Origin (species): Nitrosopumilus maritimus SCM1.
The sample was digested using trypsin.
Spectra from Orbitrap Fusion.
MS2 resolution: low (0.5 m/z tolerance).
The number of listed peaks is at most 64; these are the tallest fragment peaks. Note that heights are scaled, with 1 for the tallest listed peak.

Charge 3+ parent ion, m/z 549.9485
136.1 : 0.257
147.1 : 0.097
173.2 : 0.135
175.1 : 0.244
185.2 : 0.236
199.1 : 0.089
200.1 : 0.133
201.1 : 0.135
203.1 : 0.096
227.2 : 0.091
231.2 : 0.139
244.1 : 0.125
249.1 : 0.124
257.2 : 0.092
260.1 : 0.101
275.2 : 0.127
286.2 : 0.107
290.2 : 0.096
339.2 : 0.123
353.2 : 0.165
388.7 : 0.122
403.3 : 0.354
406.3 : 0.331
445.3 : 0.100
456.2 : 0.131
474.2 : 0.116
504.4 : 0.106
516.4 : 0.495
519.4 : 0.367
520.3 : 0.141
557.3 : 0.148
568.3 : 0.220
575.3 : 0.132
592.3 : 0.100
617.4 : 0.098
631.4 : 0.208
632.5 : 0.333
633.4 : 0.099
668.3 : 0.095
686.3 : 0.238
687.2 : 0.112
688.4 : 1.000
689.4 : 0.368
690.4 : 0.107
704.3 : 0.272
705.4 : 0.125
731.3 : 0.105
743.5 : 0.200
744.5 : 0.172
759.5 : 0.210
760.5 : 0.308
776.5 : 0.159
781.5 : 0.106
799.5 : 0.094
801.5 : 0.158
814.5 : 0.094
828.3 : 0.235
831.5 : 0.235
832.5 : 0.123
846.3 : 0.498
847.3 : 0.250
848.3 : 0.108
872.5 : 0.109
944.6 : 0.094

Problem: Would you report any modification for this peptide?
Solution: No, none.

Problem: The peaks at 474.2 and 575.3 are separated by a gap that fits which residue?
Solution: Here the gap is 101.1, a match for threonine (T) with its residue mass of 101.0.

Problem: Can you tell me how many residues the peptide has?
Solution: 14 amino acid residues.

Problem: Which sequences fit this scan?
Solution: TEDQTEIAQIIMQK, probability 0.99

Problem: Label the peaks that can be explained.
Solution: 147.1 y1, 231.2 b2, 275.2 y2, 406.3 y3, 456.2 b4-H2O, 474.2 b4, 519.4 y4, 520.3 y4 isotope, 557.3 b5-H2O, 575.3 b5, 632.5 y5, 633.4 y5 isotope, 686.3 b6-H2O, 704.3 b6, 705.4 b6 isotope, 743.5 y6-NH3, 760.5 y6, 814.5 y7-NH3, 831.5 y7, 832.5 y7 isotope, 944.6 y8

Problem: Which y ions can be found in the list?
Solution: y1, y2, y3, y4, y5, y6, y7 and y8.